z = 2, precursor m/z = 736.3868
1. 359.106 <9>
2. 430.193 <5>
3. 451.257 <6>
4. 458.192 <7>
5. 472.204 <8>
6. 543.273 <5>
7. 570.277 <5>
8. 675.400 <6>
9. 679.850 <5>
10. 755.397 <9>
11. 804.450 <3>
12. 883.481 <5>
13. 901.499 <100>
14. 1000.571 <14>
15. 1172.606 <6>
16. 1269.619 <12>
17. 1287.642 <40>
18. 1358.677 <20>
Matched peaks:
675.400  y6
804.450  y7
901.499  y8
451.257  y8++
1000.571  y9
1172.606  y11
1287.642  y12
1358.677  y13
679.850  y13++
472.204  b5
883.481  y8-H2O
1269.619  y12-H2O
570.277  PETIE internal
Leading candidate: IAS(+27.99)GDVPETIEGKK
Estimated confidence: 90%
Mods: formylation on S3; Theoretical neutral mass: 1470.7566 Da; Error: +1.7 ppm; Explained intensity: 87%; Cleavages seen: 7 of 13; Species: Arabidopsis thaliana; Stretches of unproven order: G4-D5, T9-K14

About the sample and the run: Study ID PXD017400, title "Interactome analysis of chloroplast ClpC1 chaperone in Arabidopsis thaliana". This one is from Arabidopsis thaliana. In vivo substrate trapping of the chloroplast chaperone CLPC1 in Arabidopsis thaliana. Rosette leaf extracts from plants expressing STREPII-tagged CLPC1 wild type or a Walker B trap mutant were affinity purified and analysed by gel-slice LC-MS/MS to find enriched interactors. Sample details: material: rosette leaf, StrepTactin affinity eluate. Proteolysis was carried out with trypsin. Analysis was carried out on Q Exactive.